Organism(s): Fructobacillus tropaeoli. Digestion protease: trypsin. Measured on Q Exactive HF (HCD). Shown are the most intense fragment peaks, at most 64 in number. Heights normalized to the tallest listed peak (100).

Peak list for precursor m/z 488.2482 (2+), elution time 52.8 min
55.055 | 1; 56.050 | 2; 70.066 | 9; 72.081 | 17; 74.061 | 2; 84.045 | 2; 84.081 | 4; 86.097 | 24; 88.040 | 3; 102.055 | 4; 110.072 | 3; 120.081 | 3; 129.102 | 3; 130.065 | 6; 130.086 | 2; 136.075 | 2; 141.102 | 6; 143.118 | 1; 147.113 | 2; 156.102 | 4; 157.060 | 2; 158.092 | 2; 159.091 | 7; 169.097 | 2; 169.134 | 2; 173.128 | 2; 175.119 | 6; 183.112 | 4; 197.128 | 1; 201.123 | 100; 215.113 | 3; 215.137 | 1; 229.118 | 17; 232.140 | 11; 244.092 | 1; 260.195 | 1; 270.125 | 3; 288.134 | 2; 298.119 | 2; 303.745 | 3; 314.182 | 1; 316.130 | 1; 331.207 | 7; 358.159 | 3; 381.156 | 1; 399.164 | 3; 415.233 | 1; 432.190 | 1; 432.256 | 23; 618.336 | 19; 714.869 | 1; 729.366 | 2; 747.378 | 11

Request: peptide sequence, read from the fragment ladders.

The neutral mass calculated from the precursor m/z 488.2482 and charge 2+ is 974.482 Da.

The y series is read from the C-terminus and starts from water plus a proton (19.018):
y1 175.119: +156.101 = R
y2 232.140: +57.021 = G
y3 331.207: +99.067 = V
y4 432.256: +101.049 = T
y5 618.336: +186.080 = W
y6 747.378: +129.042 = E
Delta mass, final y ion to intact peptide (MH+): 228.11 = a mass that would fit D + L/I, or E + V, or M + P

b series, N-terminal residue first, counted from a proton (1.007):
b2 229.118: +228.111 = a mass that would fit D + L/I, or E + V, or M + P
b3 358.159: +129.041 = E

What the steps support is (228.111 Da)EWTVGR; they leave the rest open.

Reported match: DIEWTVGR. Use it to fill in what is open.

228.111 Da is DI, whose residues add up to 228.111.
The whole peptide comes to 974.482 Da, against 974.482 measured.

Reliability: firm, 99%
Ion assignments: 72.081 [immonium V]; 74.061 [immonium T]; 84.045 [immonium E-H2O]; 86.097 [immonium L/I]; 88.040 [a1]; 102.055 [immonium E]; 158.092 [y1-NH3]; 159.091 [immonium W]; 175.119 [y1]; 201.123 [a2]; 215.113 [y2-NH3]; 229.118 [b2]; 232.140 [y2]; 270.125 [int WT-H2O]; 288.134 [int WT]; 298.119 [int EW-H2O]; 314.182 [y3-NH3]; 316.130 [int EW]; 331.207 [y3]; 358.159 [b3]; 415.233 [y4-NH3]; 432.256 [y4]; 618.336 [y5]; 729.366 [y6-H2O]; 747.378 [y6]